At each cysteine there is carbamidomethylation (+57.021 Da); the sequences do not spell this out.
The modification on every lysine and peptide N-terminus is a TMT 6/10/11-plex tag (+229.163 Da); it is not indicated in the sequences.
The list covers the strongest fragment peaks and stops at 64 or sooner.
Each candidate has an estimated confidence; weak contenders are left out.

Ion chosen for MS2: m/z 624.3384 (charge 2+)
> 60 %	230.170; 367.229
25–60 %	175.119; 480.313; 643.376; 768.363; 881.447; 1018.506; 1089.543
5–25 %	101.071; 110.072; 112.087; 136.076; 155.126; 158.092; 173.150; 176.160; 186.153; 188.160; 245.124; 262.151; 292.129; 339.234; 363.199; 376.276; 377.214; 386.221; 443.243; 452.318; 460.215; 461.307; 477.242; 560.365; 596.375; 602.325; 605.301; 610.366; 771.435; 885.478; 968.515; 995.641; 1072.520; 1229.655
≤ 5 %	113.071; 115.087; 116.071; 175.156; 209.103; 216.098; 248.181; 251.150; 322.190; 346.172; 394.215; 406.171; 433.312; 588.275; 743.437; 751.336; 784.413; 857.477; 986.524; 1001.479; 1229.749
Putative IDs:
1) HIYQNTSR (0.99)
Modifications: only the fixed ones; Formula: C51[13C]4H87N16[15N]O16; Theoretical neutral mass: 1246.6621 Da; Precursor error: +0.1 ppm; Share of listed intensity explained: 68%; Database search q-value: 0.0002; Residues the ladder does not order: none
Fragment annotation:
mz,ion
175.119,y1+
262.151,y2+
363.199,y3+
477.242,y4+
605.301,y5+
768.363,y6+
881.447,y7+
367.229,b1+
480.313,b2+
643.376,b3+
771.435,b4+
386.221,b4++
885.478,b5+
443.243,b5++
986.524,b6+
158.092,y1-NH3+
245.124,y2-NH3+
346.172,y3-NH3+
460.215,y4-NH3+
588.275,y5-NH3+
751.336,y6-NH3+
377.214,b4-H2O++
968.515,b6-H2O+
339.234,a1+
452.318,a2+
743.437,a4+
216.098,internal-NT
292.129,internal-YQ
406.171,internal-YQN
101.071,imm Q
110.072,imm H
112.087,imm R-NH3
136.076,imm Y
230.170,intact tag

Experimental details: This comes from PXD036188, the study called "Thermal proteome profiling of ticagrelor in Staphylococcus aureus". Species of origin: Staphylococcus aureus. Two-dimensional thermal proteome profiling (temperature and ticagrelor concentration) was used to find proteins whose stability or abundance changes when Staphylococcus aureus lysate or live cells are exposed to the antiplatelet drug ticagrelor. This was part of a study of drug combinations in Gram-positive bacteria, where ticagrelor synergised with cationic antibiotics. The sample: tmt mix: ticagrelor doses and temperatures (2D thermal proteome profiling). The peptides result from digestion with trypsin. Mass spectrometer used: Q Exactive.